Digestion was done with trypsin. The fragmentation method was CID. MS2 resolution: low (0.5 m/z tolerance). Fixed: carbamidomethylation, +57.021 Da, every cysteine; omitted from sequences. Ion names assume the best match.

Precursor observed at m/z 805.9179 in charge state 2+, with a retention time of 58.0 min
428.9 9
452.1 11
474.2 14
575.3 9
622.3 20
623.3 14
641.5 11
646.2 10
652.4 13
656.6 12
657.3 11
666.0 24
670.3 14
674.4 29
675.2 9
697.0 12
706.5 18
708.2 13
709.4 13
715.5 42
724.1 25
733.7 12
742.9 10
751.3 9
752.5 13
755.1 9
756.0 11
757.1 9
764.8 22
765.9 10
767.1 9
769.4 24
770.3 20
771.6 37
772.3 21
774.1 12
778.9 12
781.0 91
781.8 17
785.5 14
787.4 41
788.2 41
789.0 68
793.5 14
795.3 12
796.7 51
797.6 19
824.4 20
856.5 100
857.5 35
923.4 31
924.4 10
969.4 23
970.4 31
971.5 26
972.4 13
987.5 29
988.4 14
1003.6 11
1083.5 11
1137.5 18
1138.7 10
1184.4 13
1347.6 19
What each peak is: y(4) at 452.1 | y(6) +GI at 622.3 | y(8) +DS at 824.4 | y(9) +V at 923.4 | y(11) +TI at 1137.5 | b(5) at 474.2 | b(6) +T at 575.3 | b(8) +IV at 787.4 | b(7)-H2O at 670.3 | b(8)-H2O at 769.4 | precursor-H2O 2+ at 796.7 | y(9) 13C at 924.4 | y(11) 13C at 1138.7
Suggested sequence: ATSTLTIVDSGIGM(ox)TK
Assignment confidence: 0.99
Monoisotopic mass: 1609.8233 Da | Mass error: -1.3 ppm | Explained intensity: 20% | Backbone bonds with an ion: 6 of 15 | Precursor neutral mass: 1609.821 Da